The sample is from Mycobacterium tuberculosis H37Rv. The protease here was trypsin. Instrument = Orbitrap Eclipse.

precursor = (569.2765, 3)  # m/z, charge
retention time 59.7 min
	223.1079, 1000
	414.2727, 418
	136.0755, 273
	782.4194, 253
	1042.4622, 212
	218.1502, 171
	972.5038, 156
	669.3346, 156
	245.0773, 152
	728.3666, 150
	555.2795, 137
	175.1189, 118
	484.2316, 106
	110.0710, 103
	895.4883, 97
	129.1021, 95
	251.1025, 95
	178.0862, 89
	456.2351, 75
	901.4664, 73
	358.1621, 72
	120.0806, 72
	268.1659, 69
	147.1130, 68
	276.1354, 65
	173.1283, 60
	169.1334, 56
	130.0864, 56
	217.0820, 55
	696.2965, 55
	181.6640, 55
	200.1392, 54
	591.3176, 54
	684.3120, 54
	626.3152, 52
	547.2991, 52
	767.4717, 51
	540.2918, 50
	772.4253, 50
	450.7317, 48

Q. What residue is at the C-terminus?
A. Lysine, symbol K.

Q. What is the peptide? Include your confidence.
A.
1) SYGFAAHAETAADPVAK	99%

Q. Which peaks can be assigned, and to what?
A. a2 223.1079, y4 414.2727, imm Y 136.0755, y2 218.1502, y10 972.5038, y15^2 728.3666, y11^2 555.2795, imm H 110.0710, y1-H2O 129.1021, b2 251.1025, y9 901.4664, imm F 120.0806, internal PVA 268.1659, y1 147.1130, internal GFA 276.1354, y1-NH3 130.0864, y2-H2O 200.1392, y13^2 626.3152, y8 772.4253